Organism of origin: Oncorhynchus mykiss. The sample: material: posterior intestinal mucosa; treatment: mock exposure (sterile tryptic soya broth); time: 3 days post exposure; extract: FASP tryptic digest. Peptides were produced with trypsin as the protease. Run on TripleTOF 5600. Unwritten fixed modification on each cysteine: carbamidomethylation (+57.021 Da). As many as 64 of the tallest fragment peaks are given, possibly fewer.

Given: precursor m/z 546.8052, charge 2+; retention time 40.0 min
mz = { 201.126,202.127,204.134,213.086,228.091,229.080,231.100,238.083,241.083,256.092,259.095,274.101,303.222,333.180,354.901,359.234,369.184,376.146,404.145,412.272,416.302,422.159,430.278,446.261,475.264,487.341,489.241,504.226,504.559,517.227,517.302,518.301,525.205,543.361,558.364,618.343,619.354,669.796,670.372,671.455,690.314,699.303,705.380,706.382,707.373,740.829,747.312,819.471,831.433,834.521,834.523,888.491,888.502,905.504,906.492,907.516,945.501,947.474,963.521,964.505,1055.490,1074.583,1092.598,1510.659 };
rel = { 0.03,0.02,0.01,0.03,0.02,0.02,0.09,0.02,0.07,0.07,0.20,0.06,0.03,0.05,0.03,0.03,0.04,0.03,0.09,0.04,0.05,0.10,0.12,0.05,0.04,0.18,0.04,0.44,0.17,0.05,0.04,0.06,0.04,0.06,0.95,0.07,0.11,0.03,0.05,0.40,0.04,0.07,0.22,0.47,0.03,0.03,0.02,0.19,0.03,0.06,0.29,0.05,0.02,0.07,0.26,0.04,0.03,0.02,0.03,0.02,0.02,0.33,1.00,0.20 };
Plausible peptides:
* EEYLAALRK: 99%
Elemental formula: C49H81N13O15; Monoisotopic mass: 1091.5975 Da; Explained intensity: 30%; Bond coverage: 6 of 8; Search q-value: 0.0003; Neutral mass: 1091.596 Da
What each peak is:
m/z 231.100: a2
m/z 241.083: b2-H2O
m/z 259.095: b2
m/z 303.222: y2
m/z 404.145: b3-H2O
m/z 412.272: internal AALR
m/z 416.302: y3
m/z 422.159: b3
m/z 487.341: y4
m/z 517.227: b4-H2O
m/z 558.364: y5
m/z 671.455: y6
m/z 834.521: y7
Further peaks fit a co-eluting peptide: DASLSTALGEK/2 at m/z 546.28, with y3 333.180, y5 517.302, y7 705.380, y9 905.504